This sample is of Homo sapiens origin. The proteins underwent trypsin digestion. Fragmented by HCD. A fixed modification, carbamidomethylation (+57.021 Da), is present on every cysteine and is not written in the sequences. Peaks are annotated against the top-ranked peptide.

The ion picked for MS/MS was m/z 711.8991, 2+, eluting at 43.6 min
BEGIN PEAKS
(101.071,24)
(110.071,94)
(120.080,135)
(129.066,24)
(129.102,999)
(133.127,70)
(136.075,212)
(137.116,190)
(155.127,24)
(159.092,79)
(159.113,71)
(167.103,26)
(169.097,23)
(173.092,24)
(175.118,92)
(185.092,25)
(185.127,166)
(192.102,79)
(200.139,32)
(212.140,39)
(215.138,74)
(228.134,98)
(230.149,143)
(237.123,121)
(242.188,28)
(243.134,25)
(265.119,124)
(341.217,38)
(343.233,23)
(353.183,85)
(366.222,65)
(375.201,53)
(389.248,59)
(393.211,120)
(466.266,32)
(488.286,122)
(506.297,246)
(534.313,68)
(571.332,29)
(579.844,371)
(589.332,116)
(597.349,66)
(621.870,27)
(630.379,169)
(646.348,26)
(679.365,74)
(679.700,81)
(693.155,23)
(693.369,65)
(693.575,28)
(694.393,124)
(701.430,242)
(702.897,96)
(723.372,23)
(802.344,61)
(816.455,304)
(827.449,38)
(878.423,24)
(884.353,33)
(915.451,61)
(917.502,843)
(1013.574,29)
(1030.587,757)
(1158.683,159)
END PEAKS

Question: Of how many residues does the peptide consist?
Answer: 12 residues long.

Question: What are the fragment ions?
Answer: 175.118 [y1] | 389.248 [y3] | 701.430 [y6] | 816.455 [y7] | 917.502 [y8] | 1030.587 [y9] | 1158.683 [y10] | 579.844 [y10²⁺] | 265.119 [b2] | 393.211 [b3] | 506.297 [b4] | 571.332 [y10-NH3²⁺] | 375.201 [b3-H2O] | 488.286 [b4-H2O] | 589.332 [b5-H2O] | 237.123 [a2] | 702.897 [p-H2O²⁺] | 212.140 [int. TK-H2O] | 215.138 [int. LT] | 230.149 [int. TK] | 242.188 [int. KL] | 343.233 [int. TKL] | 101.071 [imm Q] | 136.075 [imm Y]

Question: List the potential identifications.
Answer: {"YTKLTDAQILTR": "99%"}

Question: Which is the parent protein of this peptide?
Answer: Replication factor C subunit 2 (RFC2, P35250), residues 190 to 201.

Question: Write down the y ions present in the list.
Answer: y1, y3, y6, y7, y8, y9 and y10.

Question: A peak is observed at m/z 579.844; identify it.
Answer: m/z 579.844 is labelled y10²⁺, which refers to the last 10 residues (KLTDAQILTR), charge 2+.

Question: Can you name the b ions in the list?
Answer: b2, b3 and b4.